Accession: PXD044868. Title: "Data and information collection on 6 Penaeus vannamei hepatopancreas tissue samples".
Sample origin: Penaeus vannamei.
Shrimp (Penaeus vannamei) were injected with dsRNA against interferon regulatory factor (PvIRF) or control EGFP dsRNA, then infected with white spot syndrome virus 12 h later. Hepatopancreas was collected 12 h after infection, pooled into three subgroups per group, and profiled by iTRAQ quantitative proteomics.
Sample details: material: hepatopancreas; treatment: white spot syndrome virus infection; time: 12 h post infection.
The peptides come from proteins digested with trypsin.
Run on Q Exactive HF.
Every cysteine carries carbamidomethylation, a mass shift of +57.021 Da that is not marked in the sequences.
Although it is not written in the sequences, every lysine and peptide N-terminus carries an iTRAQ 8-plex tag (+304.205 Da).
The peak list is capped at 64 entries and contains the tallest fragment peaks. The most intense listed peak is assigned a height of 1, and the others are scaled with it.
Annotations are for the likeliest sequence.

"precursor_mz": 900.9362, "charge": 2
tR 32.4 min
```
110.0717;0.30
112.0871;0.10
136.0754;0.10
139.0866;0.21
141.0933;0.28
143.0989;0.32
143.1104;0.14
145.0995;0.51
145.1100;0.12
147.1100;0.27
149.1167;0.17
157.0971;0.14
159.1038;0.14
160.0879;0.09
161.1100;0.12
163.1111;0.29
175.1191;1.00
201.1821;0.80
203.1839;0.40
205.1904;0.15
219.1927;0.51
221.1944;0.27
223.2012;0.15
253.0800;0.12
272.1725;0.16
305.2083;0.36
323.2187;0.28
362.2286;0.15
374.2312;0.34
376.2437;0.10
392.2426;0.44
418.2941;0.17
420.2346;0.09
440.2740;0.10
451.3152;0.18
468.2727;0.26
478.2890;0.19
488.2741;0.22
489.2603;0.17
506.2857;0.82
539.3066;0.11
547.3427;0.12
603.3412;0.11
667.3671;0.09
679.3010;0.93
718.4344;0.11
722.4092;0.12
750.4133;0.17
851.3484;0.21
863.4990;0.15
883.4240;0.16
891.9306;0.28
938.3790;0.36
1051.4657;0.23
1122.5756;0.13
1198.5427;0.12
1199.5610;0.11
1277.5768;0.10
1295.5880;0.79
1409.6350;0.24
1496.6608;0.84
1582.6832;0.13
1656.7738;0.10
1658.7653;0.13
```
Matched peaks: 175.1191 y1 +R; 679.3010 y6; 851.3484 y8 +GD; 938.3790 y9 +S; 1051.4657 y10 +L; 1198.5427 y11 +F; 1295.5880 y12 +P; 1409.6350 y13 +N; 392.2426 b1 +S; 506.2857 b2 +N; 603.3412 b3 +P; 750.4133 b4 +F; 863.4990 b5 +L; 1122.5756 b8 +SGD; 1277.5768 y12-H2O; 488.2741 b2-H2O; 489.2603 b2-NH3; 478.2890 a2; 891.9306 p-H2O 2+; 112.0871 imm(R-NH3)
Candidate: SNPFLSGDSSQSDR, 99%
Mods: only the fixed ones; Formula: C67[13C]7H117N22[15N]O29; Explained intensity: 41%; From protein: Putative zinc finger protein ZPR1 isoform X1 (C7M84_023098, A0A3R7Q1R2); Residues: 373-386; Species: Penaeus vannamei; Neutral mass: 1799.858 Da; Order not fixed by the main ion series: G7-D8, S9-D13